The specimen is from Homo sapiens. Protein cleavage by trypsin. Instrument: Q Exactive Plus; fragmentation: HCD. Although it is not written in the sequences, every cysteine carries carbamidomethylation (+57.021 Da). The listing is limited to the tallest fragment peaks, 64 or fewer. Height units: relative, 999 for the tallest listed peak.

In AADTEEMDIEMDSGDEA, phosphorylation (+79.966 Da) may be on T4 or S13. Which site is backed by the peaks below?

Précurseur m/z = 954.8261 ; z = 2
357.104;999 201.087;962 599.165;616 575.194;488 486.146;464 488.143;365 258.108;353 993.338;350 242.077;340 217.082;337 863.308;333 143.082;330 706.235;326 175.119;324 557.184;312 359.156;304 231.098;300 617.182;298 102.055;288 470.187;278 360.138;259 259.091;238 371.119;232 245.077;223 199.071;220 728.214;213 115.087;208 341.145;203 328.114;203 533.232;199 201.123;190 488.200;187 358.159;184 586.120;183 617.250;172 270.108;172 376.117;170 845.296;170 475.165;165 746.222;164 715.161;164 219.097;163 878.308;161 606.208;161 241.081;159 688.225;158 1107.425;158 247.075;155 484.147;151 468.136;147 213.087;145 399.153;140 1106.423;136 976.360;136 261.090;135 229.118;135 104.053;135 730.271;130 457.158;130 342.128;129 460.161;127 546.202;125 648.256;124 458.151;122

It is on S13, making the peptide AADTEEMDIEMDS(+79.97)GDEA. Fits S13, not T4: b4 at 359.156, b5 at 488.200 and b8 at 863.308.

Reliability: high, 99%
Identified fragments: 102.055 = imm E | 104.053 = imm M | 115.087 = a2 | 143.082 = b2 | 201.087 = y2-H2O | 219.097 = y2 | 258.108 = b3 | 341.145 = b4-H2O | 342.128 = TEE-H2O internal | 358.159 = DIE internal | 359.156 = b4 | 360.138 = TEE internal | 376.117 = EMD internal | 470.187 = b5-H2O | 475.165 = DTEE internal | 488.200 = b5 | 575.194 = y6-H3PO4 | 706.235 = y7-H3PO4 | 730.271 = b7-H2O | 845.296 = b8-H2O | 863.308 = b8